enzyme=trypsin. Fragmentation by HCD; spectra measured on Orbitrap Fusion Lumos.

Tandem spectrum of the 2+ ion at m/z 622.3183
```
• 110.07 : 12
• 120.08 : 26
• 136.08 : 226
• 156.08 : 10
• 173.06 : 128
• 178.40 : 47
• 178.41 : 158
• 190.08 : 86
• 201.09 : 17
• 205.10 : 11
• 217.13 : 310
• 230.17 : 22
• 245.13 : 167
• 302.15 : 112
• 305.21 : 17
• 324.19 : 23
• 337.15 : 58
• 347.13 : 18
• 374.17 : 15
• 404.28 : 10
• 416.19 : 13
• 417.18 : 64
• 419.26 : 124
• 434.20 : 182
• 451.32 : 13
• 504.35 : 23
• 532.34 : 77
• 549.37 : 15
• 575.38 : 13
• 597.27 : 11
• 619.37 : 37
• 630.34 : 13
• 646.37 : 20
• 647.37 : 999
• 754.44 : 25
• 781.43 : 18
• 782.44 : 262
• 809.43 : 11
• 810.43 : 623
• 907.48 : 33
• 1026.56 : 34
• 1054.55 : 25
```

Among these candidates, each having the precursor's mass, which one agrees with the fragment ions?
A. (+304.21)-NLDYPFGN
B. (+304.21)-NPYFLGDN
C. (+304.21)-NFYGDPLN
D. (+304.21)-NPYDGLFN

Choice A, (+304.21)-NLDYPFGN.

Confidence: 99%
Assigned peaks: 120.08 immonium F, 136.08 immonium Y, 173.06 y2-NH3, 190.08 y2, 205.10 internal FG, 217.13 internal PF-CO, 245.13 internal PF, 302.15 internal PFG, 305.21 whole tag, 337.15 y3, 416.19 y4-H2O, 417.18 y4-NH3, 419.26 b1, 434.20 y4, 504.35 a2, 532.34 b2, 597.27 y5, 619.37 a3, 630.34 b3-NH3, 647.37 b3, 782.44 a4, 810.43 b4, 907.48 b5, 1026.56 a6, 1054.55 b6